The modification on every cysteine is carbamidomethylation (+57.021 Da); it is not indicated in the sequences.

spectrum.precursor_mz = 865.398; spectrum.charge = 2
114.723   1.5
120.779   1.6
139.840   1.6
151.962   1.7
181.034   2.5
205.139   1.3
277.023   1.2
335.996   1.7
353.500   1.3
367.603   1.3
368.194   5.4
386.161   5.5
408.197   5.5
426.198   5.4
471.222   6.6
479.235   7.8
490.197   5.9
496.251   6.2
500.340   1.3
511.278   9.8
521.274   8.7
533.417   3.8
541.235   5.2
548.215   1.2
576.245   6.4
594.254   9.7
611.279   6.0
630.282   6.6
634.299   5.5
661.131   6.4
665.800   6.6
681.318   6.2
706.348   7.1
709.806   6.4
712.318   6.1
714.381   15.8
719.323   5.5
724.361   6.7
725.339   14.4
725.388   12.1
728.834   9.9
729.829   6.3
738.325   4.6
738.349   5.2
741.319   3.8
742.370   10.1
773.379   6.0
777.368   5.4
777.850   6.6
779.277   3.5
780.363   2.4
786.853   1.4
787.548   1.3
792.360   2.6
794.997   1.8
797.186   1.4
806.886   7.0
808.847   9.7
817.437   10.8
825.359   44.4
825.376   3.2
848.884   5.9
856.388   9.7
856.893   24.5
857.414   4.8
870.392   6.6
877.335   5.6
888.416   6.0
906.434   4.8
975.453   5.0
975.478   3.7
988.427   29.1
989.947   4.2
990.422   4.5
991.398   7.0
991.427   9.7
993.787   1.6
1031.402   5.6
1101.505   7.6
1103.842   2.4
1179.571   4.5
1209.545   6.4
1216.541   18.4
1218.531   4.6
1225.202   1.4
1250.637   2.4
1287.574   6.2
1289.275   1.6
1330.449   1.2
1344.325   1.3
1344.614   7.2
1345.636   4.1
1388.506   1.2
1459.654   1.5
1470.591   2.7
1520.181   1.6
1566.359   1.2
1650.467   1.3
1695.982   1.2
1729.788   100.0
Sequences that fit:
- ASLNGADIYSGCCTLK [confident]
Mods: only the fixed ones
Chemical formula: C71H116N20O26S2
Theoretical neutral mass: 1728.7811 Da
Cleavages seen: 11 of 15
Taxon: Homo sapiens
Measured neutral mass: 1728.781 Da
Fragment ions:
m/z 368.194: b4-H2O
m/z 426.198: b5-NH3
m/z 496.251: b6-H2O
m/z 521.274: y4
m/z 611.279: b7-H2O
m/z 681.318: y5
m/z 714.381: a8
m/z 724.361: b8-H2O
m/z 725.339: b8-NH3
m/z 729.829: y13²⁺
m/z 738.325: y6
m/z 742.370: b8
m/z 777.368: y14-H2O²⁺
m/z 777.850: y14-NH3²⁺
m/z 825.359: y7
m/z 856.388: precursor-H2O²⁺
m/z 856.893: precursor-NH3²⁺
m/z 888.416: b9-NH3
m/z 975.453: b10-NH3
m/z 988.427: y8
m/z 1101.505: y9
m/z 1216.541: y10
m/z 1287.574: y11
m/z 1344.614: y12
m/z 1470.591: b14
m/z 1729.788: precursor

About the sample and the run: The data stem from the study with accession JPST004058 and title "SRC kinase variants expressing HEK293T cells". The sample material stems from Homo sapiens. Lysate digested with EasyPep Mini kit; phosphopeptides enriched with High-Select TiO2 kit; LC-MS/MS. Sample conditions: strain: HEK293T; material: cell lysate; extract: TiO2 phosphopeptide enrichment; genotype: GFP only (control). Cleaved with trypsin.